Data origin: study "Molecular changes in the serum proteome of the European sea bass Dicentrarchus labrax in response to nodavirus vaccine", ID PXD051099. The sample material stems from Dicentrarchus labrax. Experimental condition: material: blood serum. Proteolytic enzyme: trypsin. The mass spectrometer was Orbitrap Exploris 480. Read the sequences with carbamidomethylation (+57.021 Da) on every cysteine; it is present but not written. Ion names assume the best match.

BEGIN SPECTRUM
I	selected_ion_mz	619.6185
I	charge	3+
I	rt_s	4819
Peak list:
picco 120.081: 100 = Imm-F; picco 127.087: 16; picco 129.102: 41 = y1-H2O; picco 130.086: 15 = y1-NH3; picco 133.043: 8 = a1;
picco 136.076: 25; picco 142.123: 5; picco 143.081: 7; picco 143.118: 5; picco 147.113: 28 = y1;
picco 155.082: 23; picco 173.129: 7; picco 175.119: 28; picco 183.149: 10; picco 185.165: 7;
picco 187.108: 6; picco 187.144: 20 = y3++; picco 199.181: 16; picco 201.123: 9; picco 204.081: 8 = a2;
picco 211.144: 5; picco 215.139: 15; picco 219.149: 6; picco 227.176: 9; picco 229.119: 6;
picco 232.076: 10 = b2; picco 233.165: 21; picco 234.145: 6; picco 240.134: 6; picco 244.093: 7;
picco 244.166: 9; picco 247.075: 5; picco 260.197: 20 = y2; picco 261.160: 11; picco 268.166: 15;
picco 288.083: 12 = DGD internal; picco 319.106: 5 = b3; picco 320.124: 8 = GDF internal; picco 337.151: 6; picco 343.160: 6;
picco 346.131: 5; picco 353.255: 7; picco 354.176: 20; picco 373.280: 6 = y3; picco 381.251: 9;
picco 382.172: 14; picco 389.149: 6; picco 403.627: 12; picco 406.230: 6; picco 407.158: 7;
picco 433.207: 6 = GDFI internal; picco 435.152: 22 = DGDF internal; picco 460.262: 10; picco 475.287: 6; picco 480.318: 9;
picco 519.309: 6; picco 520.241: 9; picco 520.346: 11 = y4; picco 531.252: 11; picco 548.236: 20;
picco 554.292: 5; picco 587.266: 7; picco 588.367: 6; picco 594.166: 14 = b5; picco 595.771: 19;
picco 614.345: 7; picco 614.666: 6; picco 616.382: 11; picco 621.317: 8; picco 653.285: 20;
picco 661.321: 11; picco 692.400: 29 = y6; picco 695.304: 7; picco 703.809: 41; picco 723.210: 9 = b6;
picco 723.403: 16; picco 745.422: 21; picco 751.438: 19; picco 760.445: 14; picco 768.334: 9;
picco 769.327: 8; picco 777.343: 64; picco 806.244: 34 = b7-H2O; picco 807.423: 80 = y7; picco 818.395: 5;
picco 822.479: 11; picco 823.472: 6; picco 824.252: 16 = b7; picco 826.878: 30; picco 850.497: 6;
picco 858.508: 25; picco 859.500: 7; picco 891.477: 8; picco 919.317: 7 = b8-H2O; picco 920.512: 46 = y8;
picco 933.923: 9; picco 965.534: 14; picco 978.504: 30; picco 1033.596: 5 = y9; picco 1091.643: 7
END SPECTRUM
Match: CASCDETLIDGDFIIK, firm, 99%
Modified residues: only the fixed ones | Calculated mass: 1855.8332 Da | Precursor mass error: +0.3 ppm | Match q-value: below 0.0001